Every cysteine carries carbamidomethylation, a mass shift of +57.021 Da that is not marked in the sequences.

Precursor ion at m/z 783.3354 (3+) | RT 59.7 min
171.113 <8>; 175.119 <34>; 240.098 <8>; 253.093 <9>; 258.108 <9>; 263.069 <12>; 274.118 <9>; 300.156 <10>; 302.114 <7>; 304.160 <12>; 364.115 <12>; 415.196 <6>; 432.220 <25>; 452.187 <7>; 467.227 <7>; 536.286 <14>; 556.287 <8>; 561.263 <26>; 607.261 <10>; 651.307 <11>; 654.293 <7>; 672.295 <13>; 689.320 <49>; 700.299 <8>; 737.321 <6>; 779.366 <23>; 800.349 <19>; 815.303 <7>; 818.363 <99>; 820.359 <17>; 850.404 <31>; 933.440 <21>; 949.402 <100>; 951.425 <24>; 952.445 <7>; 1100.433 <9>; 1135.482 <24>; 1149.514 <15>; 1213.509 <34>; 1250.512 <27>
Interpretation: LGEVHDGAATM[Oxidation]DWMEQEQER (low, 50%); or IGEVHDGAATM[Oxidation]DWMEQEQER (low, 50%)
The I/L forms fit the peaks equally well.
Identified fragments, taking the likeliest candidate:
- 171.113: b2
- 175.119: y1
- 240.098: internal EQ-H2O
- 253.093: internal HD
- 258.108: internal EQ
- 263.069: internal M[Oxidation]D
- 274.118: internal DW-CO
- 300.156: b3
- 302.114: internal DW
- 304.160: y2
- 364.115: internal TM[Oxidation]D
- 415.196: y3-NH3
- 432.220: y3
- 467.227: b10-H2O 2+
- 536.286: b5
- 561.263: y4
- 607.261: b12 2+
- 651.307: b6
- 672.295: y5-NH3
- 689.320: y5
- 700.299: b13 2+
- 779.366: b8
- 800.349: y6-H2O
- 818.363: y6
- 850.404: b9
- 933.440: b10-H2O
- 949.402: y7
- 1135.482: y8
- 1149.514: b12-CH4SO
- 1213.509: b12
- 1250.512: y9

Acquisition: The specimen is from Cupriavidus metallidurans CH34. The sample: medium: Tris-buffered mineral salt medium with sodium gluconate. The sample was digested using trypsin. Acquisition details: instrument Orbitrap Exploris 480, fragmentation HCD.